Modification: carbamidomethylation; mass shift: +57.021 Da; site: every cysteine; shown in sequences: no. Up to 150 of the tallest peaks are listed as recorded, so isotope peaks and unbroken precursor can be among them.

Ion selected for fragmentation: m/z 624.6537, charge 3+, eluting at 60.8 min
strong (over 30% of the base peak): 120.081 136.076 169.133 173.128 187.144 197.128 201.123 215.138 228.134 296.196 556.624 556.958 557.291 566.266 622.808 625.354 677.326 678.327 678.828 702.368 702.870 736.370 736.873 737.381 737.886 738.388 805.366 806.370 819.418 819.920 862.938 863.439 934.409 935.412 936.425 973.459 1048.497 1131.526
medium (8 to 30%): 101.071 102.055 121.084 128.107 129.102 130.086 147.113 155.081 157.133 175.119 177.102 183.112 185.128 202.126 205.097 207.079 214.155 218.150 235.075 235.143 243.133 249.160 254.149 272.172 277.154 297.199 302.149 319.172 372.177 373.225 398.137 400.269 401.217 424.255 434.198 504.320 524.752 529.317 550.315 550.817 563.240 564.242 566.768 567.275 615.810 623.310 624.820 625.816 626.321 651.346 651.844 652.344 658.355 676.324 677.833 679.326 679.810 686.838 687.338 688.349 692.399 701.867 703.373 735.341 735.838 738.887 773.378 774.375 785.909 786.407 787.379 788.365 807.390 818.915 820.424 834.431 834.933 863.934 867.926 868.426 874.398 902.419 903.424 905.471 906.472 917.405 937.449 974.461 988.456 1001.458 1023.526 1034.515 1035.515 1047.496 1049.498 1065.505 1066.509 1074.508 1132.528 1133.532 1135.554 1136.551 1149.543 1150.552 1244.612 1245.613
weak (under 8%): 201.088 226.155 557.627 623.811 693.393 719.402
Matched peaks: immonium Q = 101.071, immonium E = 102.055, immonium F = 120.081, immonium F 13C = 121.084, y1 = 175.119, a2 = 177.102, b2 = 205.097, GPV internal = 254.149, y2 = 272.172, PVV internal = 296.196, PVV internal 13C = 297.199, b3 = 302.149, a4 = 373.225, y3 = 400.269, b4 = 401.217, PVVQ internal = 424.255, y15(3+) = 556.624, y15(3+) 13C = 556.958, y15(3+) 13C2 = 557.291, y15(3+) 13C3 = 557.627, y10(2+) = 566.266, y10(2+) 13C = 566.768, y10(2+) 13C2 = 567.275, y11(2+) = 622.808, y11(2+) 13C = 623.310, y11(2+) 13C2 = 623.811, y5 = 658.355, y12-NH3(2+) = 678.327, y12-NH3(2+) 13C = 678.828, y12-NH3(2+) 13C2 = 679.326, y12(2+) = 686.838, y12(2+) 13C = 687.338, y13(2+) = 736.370, y13(2+) 13C = 736.873, y13(2+) 13C2 = 737.381, y6 = 773.378, y6 13C = 774.375, y14(2+) = 785.909, y14(2+) 13C = 786.407, y15(2+) = 834.431, y15(2+) 13C = 834.933, y16(2+) = 862.938, y16(2+) 13C = 863.439, y16(2+) 13C2 = 863.934, y7 = 902.419, y7 13C = 903.424, y8 = 973.459, y8 13C = 974.461, y9 = 1074.508, y10 = 1131.526, y10 13C = 1132.528, y10 13C2 = 1133.532, y11 = 1244.612, y11 13C = 1245.613
Suggested sequence: FGPVVQIGTAEDEEKPR (prob. 0.99)
Mods: none
Mass error: -1.7 ppm
Explained intensity: 36%
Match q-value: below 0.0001
Precursor neutral mass: 1870.939 Da
Looks chimeric with: VTIEELEDGSR/2 at m/z 624.31, with b2 = 201.123, y3 = 319.172, y4 = 434.198, y5 = 563.240, y6 = 676.324, y7 = 805.366, y8 = 934.409, y9 = 1047.496

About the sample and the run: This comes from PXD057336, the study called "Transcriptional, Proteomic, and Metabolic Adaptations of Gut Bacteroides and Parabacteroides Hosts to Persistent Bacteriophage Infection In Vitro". Cleaved with trypsin. The spectra come from Orbitrap Exploris 480, and fragmentation was by HCD.